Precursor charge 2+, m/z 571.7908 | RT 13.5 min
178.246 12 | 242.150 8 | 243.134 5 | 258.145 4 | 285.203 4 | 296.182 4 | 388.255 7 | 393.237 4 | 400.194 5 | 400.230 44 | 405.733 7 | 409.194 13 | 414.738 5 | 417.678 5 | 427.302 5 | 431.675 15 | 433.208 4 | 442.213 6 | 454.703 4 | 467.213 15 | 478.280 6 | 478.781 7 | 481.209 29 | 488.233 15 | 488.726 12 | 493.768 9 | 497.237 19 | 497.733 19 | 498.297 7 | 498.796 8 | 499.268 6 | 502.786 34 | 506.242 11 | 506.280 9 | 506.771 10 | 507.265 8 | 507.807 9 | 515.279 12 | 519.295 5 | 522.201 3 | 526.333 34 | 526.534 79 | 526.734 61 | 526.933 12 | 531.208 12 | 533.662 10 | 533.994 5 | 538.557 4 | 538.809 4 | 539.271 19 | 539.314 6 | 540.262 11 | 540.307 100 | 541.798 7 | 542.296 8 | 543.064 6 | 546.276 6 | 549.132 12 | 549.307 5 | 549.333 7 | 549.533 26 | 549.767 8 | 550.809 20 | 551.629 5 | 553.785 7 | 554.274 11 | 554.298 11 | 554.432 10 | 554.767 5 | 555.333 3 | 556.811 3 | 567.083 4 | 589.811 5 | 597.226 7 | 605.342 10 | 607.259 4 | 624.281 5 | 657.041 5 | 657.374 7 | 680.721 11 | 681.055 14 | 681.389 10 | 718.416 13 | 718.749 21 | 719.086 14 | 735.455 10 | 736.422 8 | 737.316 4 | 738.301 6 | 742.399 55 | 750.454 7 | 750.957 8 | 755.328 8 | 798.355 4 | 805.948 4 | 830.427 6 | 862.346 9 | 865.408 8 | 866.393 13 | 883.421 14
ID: QRDSHMKQL
ID confidence: 0.90
PTMs: none; Elemental formula: C46H79N17O15S; Precursor error: +0.7 ppm; Share of listed intensity explained: 12%; From protein: Nuclear receptor-binding factor 2 (NRBF2, Q96F24); Residues: 60-68; Protein's organism: Homo sapiens; Precursor neutral mass: 1141.567 Da; Stretches of unproven order: Q1-D3, S4-H5
Peak annotations: 242.15 -> y(2)-H2O | 243.13 -> y(2)-NH3 | 388.26 -> y(3) | 400.19 -> b(3) | 433.21 -> b(7)-H2O 2+ | 442.21 -> b(7) 2+ | 497.24 -> b(8)-H2O 2+ | 497.73 -> b(8)-NH3 2+ | 506.24 -> b(8) 2+ | 519.30 -> y(4) | 607.26 -> b(5)-NH3 | 624.28 -> b(5) | 737.32 -> b(6)-H2O | 738.30 -> b(6)-NH3 | 755.33 -> b(6) | 865.41 -> b(7)-H2O | 866.39 -> b(7)-NH3 | 883.42 -> b(7)

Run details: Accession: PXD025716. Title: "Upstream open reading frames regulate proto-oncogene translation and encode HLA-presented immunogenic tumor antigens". Organism of origin: Homo sapiens. Experimental condition: material: CD34-enriched hematopoietic progenitor cells from mobilized blood; clinical group: benign (no hematological malignancy); extract: HLA class I peptides (W6/32 immunoaffinity); method: nano-LC-MS/MS, Orbitrap Fusion Lumos, CID, positive. The peptides went into the measurement without being digested by a protease. Peptide fragmentation: CID.